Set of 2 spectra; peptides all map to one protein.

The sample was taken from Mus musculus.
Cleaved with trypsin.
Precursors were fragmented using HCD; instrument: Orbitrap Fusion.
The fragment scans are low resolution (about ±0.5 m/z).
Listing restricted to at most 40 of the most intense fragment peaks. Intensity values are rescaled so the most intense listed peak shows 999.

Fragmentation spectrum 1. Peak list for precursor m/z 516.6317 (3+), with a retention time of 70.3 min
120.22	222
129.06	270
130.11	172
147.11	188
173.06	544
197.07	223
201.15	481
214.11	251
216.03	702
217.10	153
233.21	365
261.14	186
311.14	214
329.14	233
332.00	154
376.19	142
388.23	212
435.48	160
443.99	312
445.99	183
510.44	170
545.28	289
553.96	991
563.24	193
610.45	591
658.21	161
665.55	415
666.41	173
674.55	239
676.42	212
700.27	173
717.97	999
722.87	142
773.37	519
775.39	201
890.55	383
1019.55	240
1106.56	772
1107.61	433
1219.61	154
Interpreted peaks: imm. F (120.22); y1-H2O (129.06); y1 (147.11); a2 (173.06); b2 (201.15); b3-H2O (311.14); b3 (329.14); y6(2+) (388.23); y7(2+) (445.99); y8(2+) (510.44); y9(2+) (553.96); y4 (563.24); y10(2+) (610.45); b6 (658.21); y11-H2O(2+) (665.55); y11(2+) (674.55); y5 (676.42); y12(2+) (717.97); b7 (773.37); y6 (775.39); y7 (890.55); y8 (1019.55); y9 (1106.56); y9+i (1107.61); y10 (1219.61)
Peptide call: LSQISEDVIRLFK
Match confidence: near certain, 99%

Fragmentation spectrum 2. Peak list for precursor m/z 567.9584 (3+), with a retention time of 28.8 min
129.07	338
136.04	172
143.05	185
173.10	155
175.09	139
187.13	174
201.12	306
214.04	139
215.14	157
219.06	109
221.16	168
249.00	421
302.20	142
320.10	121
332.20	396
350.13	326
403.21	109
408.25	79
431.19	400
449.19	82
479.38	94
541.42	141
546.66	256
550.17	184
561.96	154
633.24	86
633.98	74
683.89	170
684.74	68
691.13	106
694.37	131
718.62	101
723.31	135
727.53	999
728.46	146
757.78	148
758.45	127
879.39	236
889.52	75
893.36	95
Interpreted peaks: y1 (175.09); a2 (221.16); b2 (249.00); y6(2+) (408.25); y8(2+) (541.42); parent-H2O(3+) (561.96); y10(2+) (633.24); y11(2+) (683.89); y12(2+) (727.53); b7 (758.45)
Peptide call: TM[+15.9949]STALHELRELER
Match confidence: near certain, 99%

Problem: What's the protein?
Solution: SLIT-ROBO Rho GTPase-activating protein 3 (Srgap3, Q812A2).

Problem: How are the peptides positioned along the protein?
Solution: LSQISEDVIRLFK (128-140), TMSTALHELRELER (967-980).

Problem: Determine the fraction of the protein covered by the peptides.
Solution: Coverage by residue: 27 of 1099 (2%).